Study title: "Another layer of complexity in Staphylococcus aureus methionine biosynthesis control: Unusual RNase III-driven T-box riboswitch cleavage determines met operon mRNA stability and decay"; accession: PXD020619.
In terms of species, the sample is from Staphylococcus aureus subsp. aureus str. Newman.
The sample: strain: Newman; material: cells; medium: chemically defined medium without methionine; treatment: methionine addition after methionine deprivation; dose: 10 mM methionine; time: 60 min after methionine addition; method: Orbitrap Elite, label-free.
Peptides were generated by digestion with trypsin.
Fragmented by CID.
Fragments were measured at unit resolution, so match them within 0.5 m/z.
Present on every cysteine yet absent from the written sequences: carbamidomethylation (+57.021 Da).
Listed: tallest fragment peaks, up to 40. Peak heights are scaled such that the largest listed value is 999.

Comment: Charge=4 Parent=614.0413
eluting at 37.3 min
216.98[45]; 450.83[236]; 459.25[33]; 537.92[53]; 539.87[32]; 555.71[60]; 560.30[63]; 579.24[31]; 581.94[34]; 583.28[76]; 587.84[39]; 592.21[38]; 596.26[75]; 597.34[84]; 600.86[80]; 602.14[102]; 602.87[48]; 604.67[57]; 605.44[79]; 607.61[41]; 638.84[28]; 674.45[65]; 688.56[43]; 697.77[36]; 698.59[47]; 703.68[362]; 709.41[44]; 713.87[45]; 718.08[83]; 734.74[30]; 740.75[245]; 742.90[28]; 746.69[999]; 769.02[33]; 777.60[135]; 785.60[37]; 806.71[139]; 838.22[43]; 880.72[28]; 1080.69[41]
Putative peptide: SEESNSHLGHVFNDGPKESGGLR (confidence 0.90)
PTMs: none
Mass error: -0.3 ppm
Bonds covered: 5 of 22
Precursor neutral mass: 2452.136 Da
Residues whose order the peaks leave open: S1-E2, E3-L8, G9-H10, F12-D14, G15-R23
Explained peaks: y9++ = 450.83, y12++ = 638.84, y13++ = 688.56, y15++ = 785.60, b2 = 216.98, b10++ = 539.87, b14++ = 777.60, y20+++ or b20+++ = 703.68, y21-H2O+++ or y21-NH3+++ = 740.75, y21+++ or y7 = 746.69